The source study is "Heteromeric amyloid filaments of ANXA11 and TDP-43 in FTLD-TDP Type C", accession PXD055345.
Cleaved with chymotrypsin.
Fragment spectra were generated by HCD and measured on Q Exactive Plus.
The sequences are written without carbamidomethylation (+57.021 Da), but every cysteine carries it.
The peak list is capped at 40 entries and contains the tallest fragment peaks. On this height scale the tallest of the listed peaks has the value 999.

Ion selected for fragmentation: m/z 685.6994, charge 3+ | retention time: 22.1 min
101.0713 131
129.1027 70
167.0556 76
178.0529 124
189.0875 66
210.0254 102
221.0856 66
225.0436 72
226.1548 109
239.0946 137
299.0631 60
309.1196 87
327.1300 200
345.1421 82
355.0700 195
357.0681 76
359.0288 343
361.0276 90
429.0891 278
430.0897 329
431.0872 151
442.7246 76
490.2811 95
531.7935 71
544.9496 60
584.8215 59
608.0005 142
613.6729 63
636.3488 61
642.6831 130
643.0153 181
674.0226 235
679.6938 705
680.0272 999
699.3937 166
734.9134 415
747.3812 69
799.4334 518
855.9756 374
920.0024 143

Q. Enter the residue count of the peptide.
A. 17 residues.

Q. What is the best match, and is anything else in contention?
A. ESQLEATKRKHQEIRAM (99%)

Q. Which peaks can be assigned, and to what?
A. p-NH3+++ 680.0272; p-H2O+++ 679.6938; y13++ 799.4334; y12++ 734.9134; y14++ 855.9756; b3-H2O 327.1300; y16+++ 13C 643.0153; y11++ 699.3937; y15++ 920.0024; immonium Q 101.0713; y16+++ 642.6831; y4 490.2811; b3 345.1421; y7++ 442.7246; y6 747.3812; a2 189.0875; y15+++ 613.6729; y9++ 584.8215